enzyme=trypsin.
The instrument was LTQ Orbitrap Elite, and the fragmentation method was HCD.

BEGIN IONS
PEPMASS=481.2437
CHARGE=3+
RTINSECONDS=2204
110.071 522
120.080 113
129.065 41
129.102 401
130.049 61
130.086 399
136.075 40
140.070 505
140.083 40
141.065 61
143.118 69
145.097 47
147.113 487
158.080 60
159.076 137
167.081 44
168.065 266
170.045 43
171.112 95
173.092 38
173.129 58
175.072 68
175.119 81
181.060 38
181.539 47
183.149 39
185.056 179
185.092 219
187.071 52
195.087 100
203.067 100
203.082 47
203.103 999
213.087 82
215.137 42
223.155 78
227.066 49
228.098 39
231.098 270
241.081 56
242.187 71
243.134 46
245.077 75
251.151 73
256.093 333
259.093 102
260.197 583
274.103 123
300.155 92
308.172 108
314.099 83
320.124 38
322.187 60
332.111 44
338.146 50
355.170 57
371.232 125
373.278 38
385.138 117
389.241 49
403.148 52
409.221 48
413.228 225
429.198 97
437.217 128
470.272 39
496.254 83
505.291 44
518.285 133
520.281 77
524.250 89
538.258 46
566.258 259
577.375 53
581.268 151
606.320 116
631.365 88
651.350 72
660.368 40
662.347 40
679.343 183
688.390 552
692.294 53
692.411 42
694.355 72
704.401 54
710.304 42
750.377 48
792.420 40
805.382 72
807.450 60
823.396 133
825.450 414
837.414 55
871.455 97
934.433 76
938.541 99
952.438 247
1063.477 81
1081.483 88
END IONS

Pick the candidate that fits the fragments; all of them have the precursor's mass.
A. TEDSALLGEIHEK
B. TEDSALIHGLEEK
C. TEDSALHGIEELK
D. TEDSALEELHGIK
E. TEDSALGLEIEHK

C
The b and y ions that match come to 7 for A, 9 for B, 12 for C, 8 for D and 7 for E.

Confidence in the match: confident, 99%
Annotation:
ion	m/z
a2	203.103
y2	260.197
y6	688.390
immonium H	110.071
y1	147.113
y7	825.450
y1-H2O	129.102
y1-NH3	130.086
internal-DSA-H2O	256.093
b2	231.098
y7++	413.228
internal-DS-H2O	185.056
internal-SA	159.076
y4	518.285
internal-HGIE	437.217
y3-H2O	371.232
internal-DSA	274.103
y11++	606.320
internal-LHG	308.172
internal-EE	259.093
internal-HG	195.087
internal-DS	203.067
y8	938.541
internal-GIEE	429.198
internal-GI	171.112
internal-GIE	300.155
y5	631.365
internal-EDS-H2O	314.099
b2-H2O	213.087
internal-LH-CO	223.155
internal-ED	245.077
internal-LH	251.151
y2-H2O	242.187
internal-GI-CO	143.118
internal-DS-CO	175.072
internal-SA-H2O	141.065
internal-ALH	322.187
y7-H2O	807.450
internal-EE-H2O	241.081
internal-EDSA	403.148
internal-ED-H2O	227.066
y3	389.241
internal-SALH	409.221
internal-IE	243.134
internal-EDS	332.111
y9++	505.291